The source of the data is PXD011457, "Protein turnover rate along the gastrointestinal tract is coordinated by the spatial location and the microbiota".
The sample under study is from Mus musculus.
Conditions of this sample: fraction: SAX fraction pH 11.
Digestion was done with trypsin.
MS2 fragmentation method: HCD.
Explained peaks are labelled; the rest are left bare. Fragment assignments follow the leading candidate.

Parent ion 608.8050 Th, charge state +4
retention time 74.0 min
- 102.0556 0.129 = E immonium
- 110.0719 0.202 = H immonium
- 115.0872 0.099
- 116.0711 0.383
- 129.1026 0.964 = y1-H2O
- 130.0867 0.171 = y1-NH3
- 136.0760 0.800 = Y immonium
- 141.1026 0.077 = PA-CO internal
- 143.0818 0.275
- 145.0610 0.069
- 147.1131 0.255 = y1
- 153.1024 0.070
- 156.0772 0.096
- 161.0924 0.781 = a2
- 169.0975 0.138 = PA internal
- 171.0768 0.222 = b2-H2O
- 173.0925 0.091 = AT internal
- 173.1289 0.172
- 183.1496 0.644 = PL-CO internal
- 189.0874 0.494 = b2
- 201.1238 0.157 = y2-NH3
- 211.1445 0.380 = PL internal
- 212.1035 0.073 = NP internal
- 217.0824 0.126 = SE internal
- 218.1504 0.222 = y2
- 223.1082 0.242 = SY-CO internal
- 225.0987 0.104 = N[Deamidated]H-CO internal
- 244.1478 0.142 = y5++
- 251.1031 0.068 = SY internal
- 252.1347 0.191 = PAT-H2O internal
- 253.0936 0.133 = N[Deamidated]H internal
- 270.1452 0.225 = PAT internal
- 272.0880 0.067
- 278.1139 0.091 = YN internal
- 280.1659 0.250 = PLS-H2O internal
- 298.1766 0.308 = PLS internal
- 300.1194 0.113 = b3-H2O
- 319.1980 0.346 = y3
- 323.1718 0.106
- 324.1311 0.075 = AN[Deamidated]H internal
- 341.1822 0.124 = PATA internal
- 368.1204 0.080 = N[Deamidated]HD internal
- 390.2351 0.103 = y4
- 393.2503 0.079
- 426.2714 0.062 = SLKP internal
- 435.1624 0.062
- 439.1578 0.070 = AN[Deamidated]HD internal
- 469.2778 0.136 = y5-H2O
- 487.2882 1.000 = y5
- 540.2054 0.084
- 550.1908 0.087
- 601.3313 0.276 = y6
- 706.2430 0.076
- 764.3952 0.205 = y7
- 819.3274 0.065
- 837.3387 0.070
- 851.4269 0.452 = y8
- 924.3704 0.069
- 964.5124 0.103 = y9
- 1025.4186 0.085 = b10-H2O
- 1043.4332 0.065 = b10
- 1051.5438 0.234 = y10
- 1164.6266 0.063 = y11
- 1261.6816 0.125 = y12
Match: TSEAN[Deamidated]HDSSLKPLSISYNPATAK
Estimated probability: 90%
Mods: deamidation on N5 | Chemical formula: C104H166N28O39 | Monoisotopic mass: 2431.1867 Da | Source protein: Carbonic anhydrase 1 (Ca1, P13634) | Residues: 36-58 | Precursor neutral mass: 2431.191 Da | Residues whose order the peaks leave open: T1-S2, E3-L10